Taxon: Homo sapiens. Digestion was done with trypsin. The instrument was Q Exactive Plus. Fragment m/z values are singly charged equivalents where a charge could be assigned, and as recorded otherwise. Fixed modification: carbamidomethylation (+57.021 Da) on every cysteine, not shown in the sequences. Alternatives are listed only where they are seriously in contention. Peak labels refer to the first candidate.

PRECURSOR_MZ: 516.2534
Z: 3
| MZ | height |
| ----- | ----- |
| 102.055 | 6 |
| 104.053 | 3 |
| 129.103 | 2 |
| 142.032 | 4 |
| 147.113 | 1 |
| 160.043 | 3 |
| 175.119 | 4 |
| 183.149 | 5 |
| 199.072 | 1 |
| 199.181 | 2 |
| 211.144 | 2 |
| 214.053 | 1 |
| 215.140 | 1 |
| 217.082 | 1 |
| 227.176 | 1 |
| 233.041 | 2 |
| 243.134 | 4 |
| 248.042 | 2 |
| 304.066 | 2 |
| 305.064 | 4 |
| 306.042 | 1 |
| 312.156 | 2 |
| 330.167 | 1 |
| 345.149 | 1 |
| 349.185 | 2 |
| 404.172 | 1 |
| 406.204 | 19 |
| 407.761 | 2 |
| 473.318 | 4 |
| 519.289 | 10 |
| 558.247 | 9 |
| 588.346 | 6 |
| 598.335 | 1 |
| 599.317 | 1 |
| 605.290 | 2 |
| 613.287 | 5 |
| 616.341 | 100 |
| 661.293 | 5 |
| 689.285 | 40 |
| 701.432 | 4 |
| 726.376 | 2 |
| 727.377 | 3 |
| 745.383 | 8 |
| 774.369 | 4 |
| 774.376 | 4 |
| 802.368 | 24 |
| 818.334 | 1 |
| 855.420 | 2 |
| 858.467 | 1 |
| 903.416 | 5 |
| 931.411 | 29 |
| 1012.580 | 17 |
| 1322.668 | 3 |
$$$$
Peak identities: 175.12 -> y1+, 349.19 -> y3+, 406.20 -> y4+, 519.29 -> y5+, 616.34 -> y6+, 745.38 -> y7+, 858.47 -> y8+, 404.17 -> b3+, 558.25 -> b5+, 689.29 -> b6+, 345.15 -> b6++, 802.37 -> b7+, 931.41 -> b8+, 598.34 -> y6-H2O+, 599.32 -> y6-NH3+, 727.38 -> y7-H2O+, 661.29 -> a6+, 774.38 -> a7+, 903.42 -> a8+, 183.15 -> int PL-CO, 211.14 -> int PL, 215.14 -> int LE-CO, 243.13 -> int LE, 102.06 -> immonium E, 104.05 -> immonium M
Putative peptide: CRSPGMLEPLGSSR
Certainty: 0.99
Modifications: only the fixed ones; Molecular formula: C62H107N21O21S2; Calculated monoisotopic mass: 1545.7392 Da; Precursor mass error: -0.5 ppm; Intensity explained: 78%; Bonds covered: 9 of 13; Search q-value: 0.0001; Protein: Serine/arginine repetitive matrix protein 2 (SRRM2, Q9UQ35); Protein positions: 2130-2143; Protein's organism: Homo sapiens; Observed mass: 1545.738 Da